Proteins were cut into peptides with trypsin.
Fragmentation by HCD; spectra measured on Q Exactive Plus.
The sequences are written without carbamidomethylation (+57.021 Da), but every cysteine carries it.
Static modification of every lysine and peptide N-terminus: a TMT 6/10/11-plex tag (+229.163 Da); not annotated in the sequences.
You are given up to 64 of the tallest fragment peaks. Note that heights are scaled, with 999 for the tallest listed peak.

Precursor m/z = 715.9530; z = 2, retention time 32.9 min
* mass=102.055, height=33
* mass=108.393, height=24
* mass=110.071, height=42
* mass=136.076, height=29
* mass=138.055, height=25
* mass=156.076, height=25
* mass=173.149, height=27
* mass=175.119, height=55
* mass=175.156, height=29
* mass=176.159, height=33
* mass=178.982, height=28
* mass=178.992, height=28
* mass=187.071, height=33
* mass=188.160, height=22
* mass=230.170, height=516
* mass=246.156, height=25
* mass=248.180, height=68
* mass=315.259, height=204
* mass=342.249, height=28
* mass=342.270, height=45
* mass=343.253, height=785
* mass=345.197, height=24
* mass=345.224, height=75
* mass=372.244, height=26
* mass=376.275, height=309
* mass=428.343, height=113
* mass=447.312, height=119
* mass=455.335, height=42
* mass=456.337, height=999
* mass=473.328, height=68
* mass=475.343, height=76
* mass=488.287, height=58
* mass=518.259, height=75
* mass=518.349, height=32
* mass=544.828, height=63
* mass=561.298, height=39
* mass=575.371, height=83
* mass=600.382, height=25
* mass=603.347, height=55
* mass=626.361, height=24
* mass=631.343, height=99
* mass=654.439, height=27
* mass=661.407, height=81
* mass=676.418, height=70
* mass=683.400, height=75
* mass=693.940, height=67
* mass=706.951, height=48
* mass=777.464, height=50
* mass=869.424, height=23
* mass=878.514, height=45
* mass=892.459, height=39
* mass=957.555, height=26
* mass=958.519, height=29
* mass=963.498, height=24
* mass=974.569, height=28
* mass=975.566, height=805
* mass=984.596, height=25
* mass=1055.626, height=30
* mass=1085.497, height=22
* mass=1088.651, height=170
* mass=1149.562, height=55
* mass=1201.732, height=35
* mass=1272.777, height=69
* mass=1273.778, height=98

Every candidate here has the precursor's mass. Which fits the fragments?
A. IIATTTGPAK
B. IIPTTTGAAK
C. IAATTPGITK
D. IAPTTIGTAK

The answer is IIPTTTGAAK, option B. Series b and y, matched ions: 10 for A, 16 for B, 5 for C and 7 for D.

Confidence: high
Fragment matches:
m/z 230.17: whole tag
m/z 315.26: a1
m/z 343.25: b1
m/z 376.28: y1
m/z 428.34: a2
m/z 447.31: y2
m/z 456.34: b2
m/z 488.29: y8^2+
m/z 518.35: y3
m/z 544.83: y9^2+
m/z 575.37: y4
m/z 654.44: b4
m/z 676.42: y5
m/z 706.95: prec-H2O^2+
m/z 777.46: y6
m/z 878.51: y7
m/z 957.56: y8-H2O
m/z 975.57: y8
m/z 984.60: b8
m/z 1055.63: b9
m/z 1088.65: y9